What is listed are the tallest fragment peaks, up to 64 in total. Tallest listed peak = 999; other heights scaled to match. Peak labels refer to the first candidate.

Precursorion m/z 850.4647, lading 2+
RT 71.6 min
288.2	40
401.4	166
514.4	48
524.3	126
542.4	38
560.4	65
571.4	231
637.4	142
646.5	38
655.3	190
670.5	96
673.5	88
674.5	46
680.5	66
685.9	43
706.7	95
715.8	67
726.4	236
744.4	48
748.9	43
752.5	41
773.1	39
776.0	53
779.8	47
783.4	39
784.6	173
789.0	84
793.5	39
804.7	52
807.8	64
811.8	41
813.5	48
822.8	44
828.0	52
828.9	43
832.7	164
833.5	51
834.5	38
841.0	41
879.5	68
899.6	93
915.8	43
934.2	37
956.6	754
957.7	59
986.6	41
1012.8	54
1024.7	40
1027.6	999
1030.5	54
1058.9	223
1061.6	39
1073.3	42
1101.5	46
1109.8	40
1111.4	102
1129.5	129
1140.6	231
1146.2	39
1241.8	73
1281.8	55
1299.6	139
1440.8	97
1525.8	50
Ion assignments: 288.2: y2 +LR, 401.4: y3 +L, 514.4: y4 +I, 571.4: y5 +G, 670.5: y6 +V, 784.6: y7 +N, 899.6: y8 +D, 956.6: y9 +G, 1027.6: y10 +A, 1140.6: y11 +I, 1241.8: y12 +T, 685.9: y13^2+ +E, 560.4: b5, 673.5: b6 +I, 744.4: b7 +A, 1030.5: b10 +GDN, 1129.5: b11 +V, 1299.6: b13 +GI, 1525.8: b15 +LL, 655.3: b6-H2O, 726.4: b7-H2O, 783.4: b8-H2O, 1111.4: b11-H2O, 1281.8: b13-H2O, 674.5: b6 isotope, 957.7: y9 isotope
Potential peptides:
#1 TLDETIAGDNVGILLR (confidence 99%)
Precursor error: -0.2 ppm
Observed mass: 1698.915 Da

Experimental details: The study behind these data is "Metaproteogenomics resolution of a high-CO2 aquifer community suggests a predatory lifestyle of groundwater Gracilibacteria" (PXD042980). Protease used: trypsin. Instrument: LTQ Orbitrap Elite, CID. Fragment masses are of low resolution, good to about 0.5 m/z.